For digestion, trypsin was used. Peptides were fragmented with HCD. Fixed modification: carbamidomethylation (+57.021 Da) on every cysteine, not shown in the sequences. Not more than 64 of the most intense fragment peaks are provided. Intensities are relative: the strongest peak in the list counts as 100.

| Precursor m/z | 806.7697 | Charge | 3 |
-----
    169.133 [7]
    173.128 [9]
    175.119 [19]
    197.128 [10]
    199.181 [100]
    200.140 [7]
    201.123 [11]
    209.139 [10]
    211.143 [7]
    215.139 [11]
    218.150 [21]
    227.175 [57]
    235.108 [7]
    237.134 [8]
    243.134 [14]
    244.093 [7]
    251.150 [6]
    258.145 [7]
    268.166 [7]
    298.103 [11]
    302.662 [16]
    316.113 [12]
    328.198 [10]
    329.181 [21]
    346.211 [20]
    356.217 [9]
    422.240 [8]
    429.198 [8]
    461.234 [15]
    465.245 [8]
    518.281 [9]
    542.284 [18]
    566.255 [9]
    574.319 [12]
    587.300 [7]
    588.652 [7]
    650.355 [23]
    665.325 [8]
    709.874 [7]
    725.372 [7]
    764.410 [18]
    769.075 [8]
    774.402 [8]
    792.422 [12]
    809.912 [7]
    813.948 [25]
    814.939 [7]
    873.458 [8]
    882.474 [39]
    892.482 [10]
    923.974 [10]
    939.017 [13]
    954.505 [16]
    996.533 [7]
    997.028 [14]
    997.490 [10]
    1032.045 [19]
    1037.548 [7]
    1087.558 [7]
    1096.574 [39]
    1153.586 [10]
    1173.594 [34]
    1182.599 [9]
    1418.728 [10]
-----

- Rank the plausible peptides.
  1. LLEADIHVLDDRLNQVLDQAK 0.99

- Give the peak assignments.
  a2	199.181
y2-H2O	200.140
y2-NH3	201.123
internal HV-CO	209.139
internal LE-CO	215.139
y2	218.150
b2	227.175
internal HV	237.134
internal LE	243.134
internal DQ	244.093
internal IH	251.150
internal EAD-H2O	298.103
internal EAD	316.113
y6-H2O++	328.198
y3-NH3	329.181
y3	346.211
b3	356.217
internal LEAD	429.198
y4	461.234
internal DIHV	465.245
b5	542.284
y5	574.319
y11++	650.355
y13++	764.410
y20+++	769.075
b7-H2O	774.402
b7	792.422
y14++	813.948
b15++	873.458
y15++	882.474
y16++	939.017
y17++	996.533
y17++ isotope	997.028
y18++	1032.045
y19-H2O++	1087.558
y19++	1096.574